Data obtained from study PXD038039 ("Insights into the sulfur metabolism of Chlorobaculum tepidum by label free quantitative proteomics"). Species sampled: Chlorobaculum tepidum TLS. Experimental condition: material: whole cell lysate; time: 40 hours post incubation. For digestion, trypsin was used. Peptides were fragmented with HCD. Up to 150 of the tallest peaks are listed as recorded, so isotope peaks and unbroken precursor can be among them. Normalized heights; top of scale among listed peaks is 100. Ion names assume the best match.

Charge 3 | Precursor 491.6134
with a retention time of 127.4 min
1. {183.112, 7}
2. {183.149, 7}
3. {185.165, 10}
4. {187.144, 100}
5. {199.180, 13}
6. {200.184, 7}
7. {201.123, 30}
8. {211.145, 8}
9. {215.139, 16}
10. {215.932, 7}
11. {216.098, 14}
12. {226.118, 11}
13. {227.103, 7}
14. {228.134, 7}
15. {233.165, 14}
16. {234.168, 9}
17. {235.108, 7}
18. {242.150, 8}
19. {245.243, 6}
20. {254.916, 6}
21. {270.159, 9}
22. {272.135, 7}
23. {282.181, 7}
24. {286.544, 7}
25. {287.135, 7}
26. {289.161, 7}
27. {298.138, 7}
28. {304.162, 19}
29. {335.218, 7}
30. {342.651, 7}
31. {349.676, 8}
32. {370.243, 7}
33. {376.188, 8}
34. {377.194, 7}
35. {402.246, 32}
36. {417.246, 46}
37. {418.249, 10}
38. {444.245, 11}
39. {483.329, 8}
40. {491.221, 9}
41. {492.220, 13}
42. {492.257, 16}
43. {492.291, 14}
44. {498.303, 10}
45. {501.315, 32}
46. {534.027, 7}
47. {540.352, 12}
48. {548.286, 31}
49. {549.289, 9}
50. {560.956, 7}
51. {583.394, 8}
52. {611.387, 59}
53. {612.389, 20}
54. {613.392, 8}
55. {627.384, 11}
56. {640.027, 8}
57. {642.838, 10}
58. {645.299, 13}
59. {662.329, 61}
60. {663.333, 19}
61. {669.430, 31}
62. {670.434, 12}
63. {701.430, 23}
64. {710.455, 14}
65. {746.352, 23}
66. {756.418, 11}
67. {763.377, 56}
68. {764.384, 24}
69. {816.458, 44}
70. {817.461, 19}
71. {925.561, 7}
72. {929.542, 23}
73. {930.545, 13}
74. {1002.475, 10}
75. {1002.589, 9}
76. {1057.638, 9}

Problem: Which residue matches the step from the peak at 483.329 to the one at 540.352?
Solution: The peaks are 57.023 apart, matching glycine (G) with residue mass 57.021.

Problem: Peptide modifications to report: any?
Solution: No modifications to list.

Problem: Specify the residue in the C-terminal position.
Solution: Residue: arginine (R).

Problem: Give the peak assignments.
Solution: y_2 304.162, y_3 417.246, y_4 548.286, y_5 662.329, y_6 763.377, b_3 370.243, b_4 483.329, b_5 540.352, b_6 611.387, b_7 710.455, y_2-NH3 287.135, y_5-NH3 645.299, y_6-NH3 746.352, b_4-H2O²⁺ 233.165, a_6 583.394, internal GAV 228.134, internal IGA 242.150, y_3 iso1 418.249, y_4 iso1 549.289, b_6 iso1 612.389, b_6 iso2 613.392, y_5 iso1 663.333, y_6 iso1 764.384

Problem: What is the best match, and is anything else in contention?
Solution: KQLIGAVTNMIER, confident
Looks chimeric with: TLSDKIDSLVLNR [z=3] - b_2 215.139, y_2 289.161, y_3 402.246, y_4 501.315, y_6 701.430, y_7 816.458, y_8 929.542, y_9 1057.638